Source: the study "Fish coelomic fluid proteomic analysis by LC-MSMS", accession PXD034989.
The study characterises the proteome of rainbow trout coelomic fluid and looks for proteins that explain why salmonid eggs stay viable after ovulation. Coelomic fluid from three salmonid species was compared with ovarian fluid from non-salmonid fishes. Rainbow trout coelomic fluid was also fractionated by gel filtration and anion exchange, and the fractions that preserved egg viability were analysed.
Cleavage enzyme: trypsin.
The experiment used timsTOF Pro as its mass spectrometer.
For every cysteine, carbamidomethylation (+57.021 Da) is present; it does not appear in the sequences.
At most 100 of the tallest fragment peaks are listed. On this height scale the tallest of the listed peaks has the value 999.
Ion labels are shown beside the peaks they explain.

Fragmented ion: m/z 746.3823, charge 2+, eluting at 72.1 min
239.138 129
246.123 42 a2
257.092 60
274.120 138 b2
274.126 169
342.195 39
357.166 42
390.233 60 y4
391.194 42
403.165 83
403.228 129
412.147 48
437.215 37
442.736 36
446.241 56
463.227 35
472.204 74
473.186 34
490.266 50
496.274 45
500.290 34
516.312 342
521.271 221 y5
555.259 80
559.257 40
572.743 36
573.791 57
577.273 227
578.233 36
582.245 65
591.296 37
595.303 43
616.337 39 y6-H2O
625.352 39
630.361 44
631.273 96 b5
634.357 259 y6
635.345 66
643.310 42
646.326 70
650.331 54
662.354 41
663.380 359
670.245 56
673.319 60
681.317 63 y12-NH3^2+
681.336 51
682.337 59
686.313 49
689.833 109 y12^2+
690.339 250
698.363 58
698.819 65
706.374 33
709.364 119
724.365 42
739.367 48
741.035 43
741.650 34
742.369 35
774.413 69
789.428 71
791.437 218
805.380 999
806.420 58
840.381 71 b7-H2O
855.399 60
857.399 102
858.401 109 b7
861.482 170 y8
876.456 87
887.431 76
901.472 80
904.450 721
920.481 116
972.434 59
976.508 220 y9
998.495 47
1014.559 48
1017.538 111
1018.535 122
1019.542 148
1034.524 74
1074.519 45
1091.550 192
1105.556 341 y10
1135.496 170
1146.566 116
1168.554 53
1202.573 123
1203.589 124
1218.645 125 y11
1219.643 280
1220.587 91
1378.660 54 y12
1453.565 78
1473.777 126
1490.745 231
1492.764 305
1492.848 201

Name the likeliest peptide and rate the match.
- ICLEDNILMSGVK | 99%

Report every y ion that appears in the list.
y4, y5, y6, y8, y9, y10, y11 and y12.

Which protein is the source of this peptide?
ILEI/PANDER domain-containing protein (A0A8C7T2W9, Oncorhynchus mykiss), residues 105 to 117 (not unique: other genes encoding it, 8).